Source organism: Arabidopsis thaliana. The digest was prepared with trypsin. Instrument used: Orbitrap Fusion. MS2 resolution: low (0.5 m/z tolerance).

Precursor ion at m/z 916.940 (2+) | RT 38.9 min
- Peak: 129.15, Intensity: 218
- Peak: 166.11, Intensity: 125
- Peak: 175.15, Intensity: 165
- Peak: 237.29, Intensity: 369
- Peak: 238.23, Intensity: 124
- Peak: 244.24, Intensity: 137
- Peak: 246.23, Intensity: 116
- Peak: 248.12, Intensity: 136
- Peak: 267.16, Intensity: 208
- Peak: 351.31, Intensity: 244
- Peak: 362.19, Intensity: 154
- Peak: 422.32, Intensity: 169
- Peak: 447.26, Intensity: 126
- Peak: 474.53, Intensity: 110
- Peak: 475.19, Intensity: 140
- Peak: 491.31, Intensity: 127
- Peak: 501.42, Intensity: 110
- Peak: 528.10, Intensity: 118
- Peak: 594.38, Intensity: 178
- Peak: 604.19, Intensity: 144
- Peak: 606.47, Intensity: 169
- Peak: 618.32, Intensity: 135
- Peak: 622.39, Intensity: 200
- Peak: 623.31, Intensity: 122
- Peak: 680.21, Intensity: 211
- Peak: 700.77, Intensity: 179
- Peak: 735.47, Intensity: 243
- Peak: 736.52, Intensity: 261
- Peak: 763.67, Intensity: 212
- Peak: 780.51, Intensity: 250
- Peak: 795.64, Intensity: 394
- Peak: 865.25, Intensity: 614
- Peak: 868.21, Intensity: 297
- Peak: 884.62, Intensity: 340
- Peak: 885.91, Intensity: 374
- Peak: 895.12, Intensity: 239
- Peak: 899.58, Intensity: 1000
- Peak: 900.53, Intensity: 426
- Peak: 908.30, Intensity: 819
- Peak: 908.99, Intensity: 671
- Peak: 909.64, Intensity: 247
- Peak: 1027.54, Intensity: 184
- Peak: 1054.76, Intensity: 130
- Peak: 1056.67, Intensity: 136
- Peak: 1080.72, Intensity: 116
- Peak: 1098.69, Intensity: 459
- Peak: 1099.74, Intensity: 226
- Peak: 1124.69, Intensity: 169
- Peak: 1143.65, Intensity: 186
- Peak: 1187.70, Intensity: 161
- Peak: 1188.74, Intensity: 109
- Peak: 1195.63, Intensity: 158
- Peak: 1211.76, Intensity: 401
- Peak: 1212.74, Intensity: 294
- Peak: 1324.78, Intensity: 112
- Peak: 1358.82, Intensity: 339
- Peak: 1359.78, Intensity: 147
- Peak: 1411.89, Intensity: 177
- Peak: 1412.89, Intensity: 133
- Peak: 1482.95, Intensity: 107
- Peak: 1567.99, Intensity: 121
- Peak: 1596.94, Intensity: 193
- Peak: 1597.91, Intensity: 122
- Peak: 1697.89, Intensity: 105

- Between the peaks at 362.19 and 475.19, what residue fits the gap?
  The observed gap, 113.00, agrees with the residue mass of leucine or isoleucine (L/I), 113.08.

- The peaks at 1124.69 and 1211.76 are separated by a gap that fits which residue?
  The separation is 87.07, consistent with serine (S) at residue mass 87.03.

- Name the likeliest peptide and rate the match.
  SC(cam)NIFSTQDHAAAAIAR (0.99)

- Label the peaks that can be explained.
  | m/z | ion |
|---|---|
| 175.15 | y1 |
| 246.23 | y2 |
| 248.12 | b2 |
| 362.19 | b3 |
| 447.26 | a4 |
| 475.19 | b4 |
| 501.42 | y5 |
| 594.38 | a5 |
| 604.19 | b5-H2O |
| 606.47 | y12++ |
| 622.39 | b5 |
| 680.21 | y13++ |
| 736.52 | y14++ |
| 780.51 | y8 |
| 908.30 | parent-H2O++ |
| 1124.69 | y11 |
| 1211.76 | y12 |
| 1212.74 | y12 iso1 |
| 1358.82 | y13 |
| 1359.78 | y13 iso1 |

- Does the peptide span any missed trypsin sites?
  No site was missed.

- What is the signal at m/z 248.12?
  The signal at m/z 248.12 is annotated b2: the first 2 residues (SC), charge 1+.

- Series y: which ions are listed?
  y1, y2, y5, y8, y11, y12, y13 and y14.

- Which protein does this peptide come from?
  Adenosylhomocysteinase 1 (SAHH1, O23255), residues 85 to 101 (shared; other genes: 4).